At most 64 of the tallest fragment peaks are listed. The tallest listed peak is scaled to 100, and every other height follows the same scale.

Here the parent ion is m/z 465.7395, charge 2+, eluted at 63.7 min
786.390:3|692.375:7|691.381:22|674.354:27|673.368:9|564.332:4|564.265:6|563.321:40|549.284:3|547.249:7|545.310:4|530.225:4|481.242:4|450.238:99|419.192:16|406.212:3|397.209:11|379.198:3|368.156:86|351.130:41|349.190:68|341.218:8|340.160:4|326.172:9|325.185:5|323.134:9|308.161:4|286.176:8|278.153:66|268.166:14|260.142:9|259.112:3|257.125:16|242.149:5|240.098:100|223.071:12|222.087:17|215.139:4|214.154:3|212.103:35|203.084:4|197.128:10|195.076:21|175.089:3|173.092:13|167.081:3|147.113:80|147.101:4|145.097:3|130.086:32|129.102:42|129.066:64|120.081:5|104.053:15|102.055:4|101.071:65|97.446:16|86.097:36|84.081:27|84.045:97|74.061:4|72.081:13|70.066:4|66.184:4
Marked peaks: 240.098: b2 | 450.238: y4 | 84.045: a1 | 368.156: b3 | 147.113: y1 | 349.190: y3 | 278.153: y2 | 101.071: immonium Q | 129.102: y1-H2O | 351.130: b3-NH3 | 563.321: y5 | 86.097: immonium L/I | 212.103: a2 | 130.086: y1-NH3 | 674.354: y6-NH3 | 84.081: immonium K-NH3 | 691.381: y6 | 222.087: b2-H2O | 257.125: int(QQ) | 104.053: immonium M | 268.166: int(LTA-H2O) | 173.092: int(TA) | 223.071: b2-NH3 | 197.128: int(LT-H2O) | 673.368: y6-H2O | 260.142: y2-H2O | 286.176: int(LTA) | 242.149: int(QL) | 74.061: immonium T | 215.139: int(LT) | 545.310: y5-H2O | 340.160: a3 | 481.242: b4 | 203.084: int(AM) | 175.089: int(AM-CO) | 214.154: int(QL-CO) | 145.097: int(TA-CO)
ID: [Gln->pyro-Glu]-QQQLTAMK
Confidence: 99%
Lower-ranked matches: none close
PTMs: cyclisation to pyroglutamate on the N-terminus
Matched intensity: 82%
Cleavages seen: 6 of 7
Precursor neutral mass: 929.464 Da

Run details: The sample was sourced from Mus musculus. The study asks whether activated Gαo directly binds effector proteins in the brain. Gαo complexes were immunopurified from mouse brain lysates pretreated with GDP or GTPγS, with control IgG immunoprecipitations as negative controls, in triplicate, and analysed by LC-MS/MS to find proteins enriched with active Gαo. Experimental condition: material: whole brain lysate immunoprecipitate; treatment: anti-Gαo IP, GTPγS; dose: 100 µM nucleotide; extract: gel plug in-gel tryptic digest. Protease: trypsin. Which instrument and fragmentation? Q Exactive Plus and HCD.